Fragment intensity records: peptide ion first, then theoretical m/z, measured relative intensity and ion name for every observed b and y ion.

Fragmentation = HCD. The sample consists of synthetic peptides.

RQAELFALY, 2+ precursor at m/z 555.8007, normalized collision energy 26
182.081	350	y1
295.165	230	y2
366.202	20	y3
373.203	110	b6²⁺
408.722	380	b7²⁺
465.264	60	b8²⁺
485.247	20	b4
598.331	90	b5
745.399	210	b6
816.436	999	b7
929.520	380	b8

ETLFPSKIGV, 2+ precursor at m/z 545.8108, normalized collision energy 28
118.086	40	y1
175.108	40	y2
231.098	90	b2
288.192	30	y3
300.689	110	y6²⁺
344.182	140	b3
374.224	60	y7²⁺
416.287	40	y4
491.250	20	b4
503.319	50	y5
600.372	999	y6
747.440	290	y7
860.524	60	y8
916.514	20	b8

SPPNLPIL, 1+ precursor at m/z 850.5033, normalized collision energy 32
185.092	240	b2
245.186	30	y2
282.145	70	b3
342.239	260	y3
396.188	390	b4
455.323	80	y4
509.272	999	b5
606.325	60	b6
666.419	50	y6
719.409	50	b7
763.471	200	y7

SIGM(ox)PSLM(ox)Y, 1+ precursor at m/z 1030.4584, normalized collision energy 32
201.123	30	b2
258.145	180	b3
329.117	220	y2
405.180	160	b4
442.201	100	y3
502.233	50	b5
529.233	30	y4
589.265	40	b6
626.285	999	y5
702.349	60	b7
773.321	10	y6
830.342	10	y7
849.384	20	b8

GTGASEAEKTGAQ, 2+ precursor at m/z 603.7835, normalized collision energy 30
147.076	559	y1
159.076	180	b2
216.098	190	b3
218.114	130	y2
275.135	40	y3
287.135	340	b4
374.167	100	b5
376.183	150	y4
460.720	90	y9²⁺
496.238	10	y10²⁺
503.210	60	b6
504.278	410	y5
524.749	20	y11²⁺
530.749	20	b12²⁺
574.247	30	b7
575.273	20	y12²⁺
633.320	549	y6
703.289	60	b8
704.357	999	y7
831.384	50	b9
833.400	490	y8
920.432	959	y9
932.432	50	b10
989.453	50	b11
991.469	100	y10
1048.491	180	y11
1060.491	200	b12

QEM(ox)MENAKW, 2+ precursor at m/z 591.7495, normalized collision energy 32
205.097	729	y1
258.108	297	b2
333.192	999	y2
404.229	270	y3
405.144	216	b3
463.199	162	y7²⁺
489.705	189	b8²⁺
518.272	540	y4
536.184	81	b4
647.315	567	y5
665.227	54	b5
778.355	567	y6
850.307	54	b7
925.391	378	y7
1054.433	108	y8

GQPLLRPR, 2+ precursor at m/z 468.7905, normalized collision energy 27
175.119	95	y1
186.087	301	b2
272.172	63	y2
283.140	16	b3
376.250	999	y6²⁺
396.224	16	b4
428.273	32	y3
440.280	16	y7²⁺
541.357	48	y4
654.441	32	y5
665.409	48	b6
751.494	460	y6
762.462	16	b7

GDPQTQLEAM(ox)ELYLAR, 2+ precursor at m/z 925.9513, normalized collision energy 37
173.056	37	b2
175.119	999	y1
246.156	592	y2
270.108	185	b3
359.240	629	y3
398.167	222	b4
499.215	333	b5
522.303	888	y4
627.273	148	b6
635.388	925	y5
740.357	111	b7
764.430	592	y6
911.466	296	y7
982.503	481	y8
1111.545	629	y9
1224.629	444	y10
1352.688	222	y11
1453.736	296	y12

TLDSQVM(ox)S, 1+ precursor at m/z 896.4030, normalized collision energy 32
215.139	874	b2
253.085	971	y2
330.166	999	b3
352.154	791	y3
417.198	555	b4
545.257	902	b5
644.325	416	b6

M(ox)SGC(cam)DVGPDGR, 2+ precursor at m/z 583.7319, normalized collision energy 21
175.119	20	y1
232.140	170	y2
235.075	270	b2
292.096	40	b3
444.220	180	y4
452.127	70	b4
466.698	30	y9²⁺
501.242	999	y5
510.214	10	y10²⁺
567.154	150	b5
600.310	220	y6
666.222	350	b6
715.337	180	y7
723.244	90	b7
875.368	130	y8
932.389	230	y9
935.323	90	b9
1019.421	70	y10

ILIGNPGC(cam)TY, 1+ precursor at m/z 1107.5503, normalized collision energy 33
227.175	100	b2
283.129	40	y2
340.259	10	b3
397.281	20	b4
443.159	80	y3
500.181	20	y4
511.324	40	b5
597.234	999	y5
665.398	10	b7
711.277	30	y6
881.382	10	y8

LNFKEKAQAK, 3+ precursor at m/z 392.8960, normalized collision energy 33
147.113	609	y1
218.150	450	y2
228.134	240	b2
273.174	20	y5²⁺
337.695	10	y6²⁺
346.208	200	y3
375.203	30	b3
401.743	549	y7²⁺
417.246	639	y4
475.277	839	y8²⁺
480.269	360	b8²⁺
532.298	569	y9²⁺
545.341	529	y5
632.340	20	b5
674.383	999	y6
802.478	519	y7
949.547	40	y8
959.531	10	b8